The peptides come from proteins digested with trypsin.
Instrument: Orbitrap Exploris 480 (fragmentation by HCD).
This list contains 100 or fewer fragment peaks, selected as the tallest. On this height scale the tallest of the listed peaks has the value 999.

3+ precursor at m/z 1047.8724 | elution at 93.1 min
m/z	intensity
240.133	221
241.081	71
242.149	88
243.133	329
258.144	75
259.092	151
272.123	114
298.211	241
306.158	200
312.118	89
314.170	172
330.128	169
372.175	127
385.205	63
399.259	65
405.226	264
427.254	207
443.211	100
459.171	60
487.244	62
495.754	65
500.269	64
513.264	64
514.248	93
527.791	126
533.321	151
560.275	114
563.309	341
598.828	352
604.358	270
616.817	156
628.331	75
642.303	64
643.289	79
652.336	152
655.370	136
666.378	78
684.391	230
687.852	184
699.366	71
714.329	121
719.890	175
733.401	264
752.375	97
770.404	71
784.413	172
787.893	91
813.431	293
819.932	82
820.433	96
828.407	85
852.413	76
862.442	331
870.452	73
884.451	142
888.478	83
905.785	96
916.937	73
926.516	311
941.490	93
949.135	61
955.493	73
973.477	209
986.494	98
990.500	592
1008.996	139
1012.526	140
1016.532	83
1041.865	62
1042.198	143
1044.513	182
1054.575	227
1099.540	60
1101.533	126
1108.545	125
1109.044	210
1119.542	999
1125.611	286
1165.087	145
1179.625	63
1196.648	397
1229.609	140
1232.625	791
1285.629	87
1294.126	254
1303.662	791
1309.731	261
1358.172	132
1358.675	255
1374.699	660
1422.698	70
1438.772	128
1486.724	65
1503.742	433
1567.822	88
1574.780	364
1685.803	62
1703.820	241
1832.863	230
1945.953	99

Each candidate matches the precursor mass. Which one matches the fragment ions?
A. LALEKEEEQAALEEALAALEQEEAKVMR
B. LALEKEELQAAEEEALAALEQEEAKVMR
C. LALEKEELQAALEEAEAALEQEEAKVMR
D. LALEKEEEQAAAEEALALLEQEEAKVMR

Result: C, LALEKEELQAALEEAEAALEQEEAKVMR.

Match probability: 99%
Fragment assignments:
| m/z | ion |
|---|---|
| 1119.542 | y9+ |
| 1303.662 | y11+ |
| 1232.625 | y10+ |
| 1374.699 | y12+ |
| 990.500 | y8+ |
| 1503.742 | y13+ |
| 1196.648 | b11+ |
| 1574.780 | y14+ |
| 598.828 | b11++ |
| 563.309 | b10++ |
| 862.442 | y7+ |
| 243.133 | LE internal |
| 926.516 | b8+ |
| 813.431 | b7+ |
| 1125.611 | b10+ |
| 604.358 | y5+ |
| 405.226 | y3+ |
| 733.401 | y6+ |
| 1309.731 | b12+ |
| 1358.675 | y24++ isotope |
| 1294.126 | y23++ |
| 298.211 | b3+ |
| 1703.820 | y15+ |
| 684.391 | b6+ |
| 1832.863 | y16+ |
| 1054.575 | b9+ |
| 240.133 | EK-H2O internal |
| 1109.044 | y20++ isotope |
| 973.477 | y17++ |
| 427.254 | b4+ |
| 306.158 | y2+ |
| 687.852 | y12++ |
| 1044.513 | y19++ |
| 719.890 | b13++ |
| 314.170 | ALE internal |
| 784.413 | b14++ |
| 330.128 | EEA internal |
| 616.817 | y10++ |
| 652.336 | y11++ |
| 533.321 | y4+ |
| 259.092 | EE internal |
| 1165.087 | y21++ |
| 1042.198 | precursor-NH3+++ |
| 884.451 | b16++ |
| 1229.609 | y22++ |
| 1008.996 | y18++ |
| 655.370 | b12++ |
| 1358.172 | y24++ |
| 1438.772 | b13+ |
| 372.175 | EEL internal |
| 527.791 | b9++ |
| 1101.533 | y9-H2O+ |
| 1108.545 | y20++ |
| 560.275 | y9++ |
| 272.123 | AEA internal |
| 443.211 | ALEE internal |
| 1945.953 | y17+ |
| 986.494 | y26+++ |
| 752.375 | y13++ |
| 820.433 | b15++ isotope |
| 787.893 | y14++ |
| 312.118 | EEA-H2O internal |
| 1567.822 | b14+ |
| 242.149 | LQ internal |
| 819.932 | b15++ |
| 666.378 | b6-H2O+ |
| 852.413 | y15++ |
| 258.144 | EK internal |
| 955.493 | b18++ |
| 916.937 | y16++ |
| 241.081 | EE-H2O internal |
| 1422.698 | y25++ |
| 399.259 | a4+ |
| 495.754 | y8++ |
| 1486.724 | y13-NH3+ |
| 500.269 | LEKE internal |
| 385.205 | AALE internal |
| 1179.625 | b11-NH3+ |
| 487.244 | y8-NH3++ |
| 1685.803 | y15-H2O+ |
| 1041.865 | precursor-H2O+++ |
| 1099.540 | y20-H2O++ |
| 459.171 | EEAE internal |